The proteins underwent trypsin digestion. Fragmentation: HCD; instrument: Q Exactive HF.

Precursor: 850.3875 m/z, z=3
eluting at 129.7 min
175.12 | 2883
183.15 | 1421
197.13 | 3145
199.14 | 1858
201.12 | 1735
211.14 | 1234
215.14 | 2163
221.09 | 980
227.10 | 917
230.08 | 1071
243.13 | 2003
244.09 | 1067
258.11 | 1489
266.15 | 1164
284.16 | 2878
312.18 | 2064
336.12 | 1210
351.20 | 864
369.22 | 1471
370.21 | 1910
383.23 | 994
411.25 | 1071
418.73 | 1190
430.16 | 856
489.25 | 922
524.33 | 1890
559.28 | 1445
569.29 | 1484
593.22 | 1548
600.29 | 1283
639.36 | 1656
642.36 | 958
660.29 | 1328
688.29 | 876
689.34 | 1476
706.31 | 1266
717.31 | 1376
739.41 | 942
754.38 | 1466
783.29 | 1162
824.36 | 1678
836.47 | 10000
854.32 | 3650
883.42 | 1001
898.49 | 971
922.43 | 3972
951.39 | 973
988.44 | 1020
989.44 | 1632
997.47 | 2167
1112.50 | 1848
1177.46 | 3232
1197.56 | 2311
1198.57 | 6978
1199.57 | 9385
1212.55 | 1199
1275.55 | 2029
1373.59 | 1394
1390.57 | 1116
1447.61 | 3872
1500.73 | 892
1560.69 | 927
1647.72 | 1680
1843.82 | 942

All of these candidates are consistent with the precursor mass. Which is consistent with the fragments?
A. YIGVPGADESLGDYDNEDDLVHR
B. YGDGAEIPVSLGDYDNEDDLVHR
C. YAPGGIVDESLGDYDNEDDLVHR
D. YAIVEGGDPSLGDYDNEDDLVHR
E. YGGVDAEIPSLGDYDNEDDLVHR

Best fit: B
Matching b and y ions: 16 for A, 22 for B, 17 for C, 16 for D and 17 for E.

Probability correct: 0.99
Explained peaks:
y16(2+): 922.43
y12: 1447.61
y1: 175.12
PVS internal: 284.16
y8: 997.47
y2: 312.18
y10: 1275.55
y4: 524.33
y9: 1112.50
y14: 1647.72
y14(2+): 824.36
y5: 639.36
b10: 989.44
b6: 593.22
GAE internal: 258.11
PVSLGD internal: 569.29
y6: 754.38
b7: 706.31
b3: 336.12
PVS-H2O internal: 266.15
y11: 1390.57
GDG internal: 230.08
y3: 411.25
DGA internal: 244.09
y7: 883.42
b2: 221.09
y16: 1843.82
y13: 1560.69
b7-H2O: 688.29